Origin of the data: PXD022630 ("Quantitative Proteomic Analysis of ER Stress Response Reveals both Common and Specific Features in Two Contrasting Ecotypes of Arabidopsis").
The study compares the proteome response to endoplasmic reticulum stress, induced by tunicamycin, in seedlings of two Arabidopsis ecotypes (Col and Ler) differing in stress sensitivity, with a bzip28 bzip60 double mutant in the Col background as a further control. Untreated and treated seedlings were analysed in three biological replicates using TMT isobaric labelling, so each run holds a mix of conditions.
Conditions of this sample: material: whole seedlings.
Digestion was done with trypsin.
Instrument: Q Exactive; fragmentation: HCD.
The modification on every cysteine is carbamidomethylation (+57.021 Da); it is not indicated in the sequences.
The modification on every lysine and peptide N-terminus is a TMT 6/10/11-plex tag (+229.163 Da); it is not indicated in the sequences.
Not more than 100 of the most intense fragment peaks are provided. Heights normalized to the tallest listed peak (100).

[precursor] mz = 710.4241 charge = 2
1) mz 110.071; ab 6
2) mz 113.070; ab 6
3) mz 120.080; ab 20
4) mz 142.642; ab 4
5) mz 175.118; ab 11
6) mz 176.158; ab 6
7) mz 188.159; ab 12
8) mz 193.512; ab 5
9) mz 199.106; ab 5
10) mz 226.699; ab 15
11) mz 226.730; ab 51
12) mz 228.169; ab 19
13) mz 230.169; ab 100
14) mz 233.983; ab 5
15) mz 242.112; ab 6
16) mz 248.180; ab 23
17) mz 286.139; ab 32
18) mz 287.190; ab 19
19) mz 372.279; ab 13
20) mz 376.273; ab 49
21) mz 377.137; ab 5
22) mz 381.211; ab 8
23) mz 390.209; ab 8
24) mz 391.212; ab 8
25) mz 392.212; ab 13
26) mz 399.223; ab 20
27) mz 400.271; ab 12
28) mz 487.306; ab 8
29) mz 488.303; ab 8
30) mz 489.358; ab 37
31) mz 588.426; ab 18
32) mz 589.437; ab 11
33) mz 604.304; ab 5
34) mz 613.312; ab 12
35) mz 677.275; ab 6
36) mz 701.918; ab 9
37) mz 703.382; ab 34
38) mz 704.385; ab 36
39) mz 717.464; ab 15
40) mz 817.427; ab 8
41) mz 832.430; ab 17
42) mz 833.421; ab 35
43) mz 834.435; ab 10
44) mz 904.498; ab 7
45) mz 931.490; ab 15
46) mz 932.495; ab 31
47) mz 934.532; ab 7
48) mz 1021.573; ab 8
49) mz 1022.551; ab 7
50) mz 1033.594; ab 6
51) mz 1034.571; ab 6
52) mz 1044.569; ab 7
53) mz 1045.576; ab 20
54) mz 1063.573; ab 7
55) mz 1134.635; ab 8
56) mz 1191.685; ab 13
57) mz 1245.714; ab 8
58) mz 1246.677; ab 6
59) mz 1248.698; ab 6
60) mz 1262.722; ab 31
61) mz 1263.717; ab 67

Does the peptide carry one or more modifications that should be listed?
The answer is no.

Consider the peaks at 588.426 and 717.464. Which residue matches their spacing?
The interval measures 129.038 and matches glutamate (E), residue mass 129.043.

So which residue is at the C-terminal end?
K, that is, lysine.

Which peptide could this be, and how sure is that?
GLSTDEVLK
Est. probability: 99%
Next best: none found

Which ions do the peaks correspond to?
230.169: intact tag
287.190: b1
372.279: a2
376.273: y1
400.271: b2
487.306: b3
489.358: y2
588.426: y3
589.437: y3 iso1
701.918: parent-NH3²⁺
703.382: b5
717.464: y4
832.430: b6
931.490: b7
1044.569: b8

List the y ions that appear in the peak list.
y1, y2, y3 and y4.

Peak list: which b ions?
b1, b2, b3, b5, b6, b7 and b8.

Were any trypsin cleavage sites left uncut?
Zero missed sites.

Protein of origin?
Calcium-transporting ATPase 4, endoplasmic reticulum-type (ECA4, Q9XES1), residues 45 to 53; the same sequence is also encoded elsewhere (other genes: 3).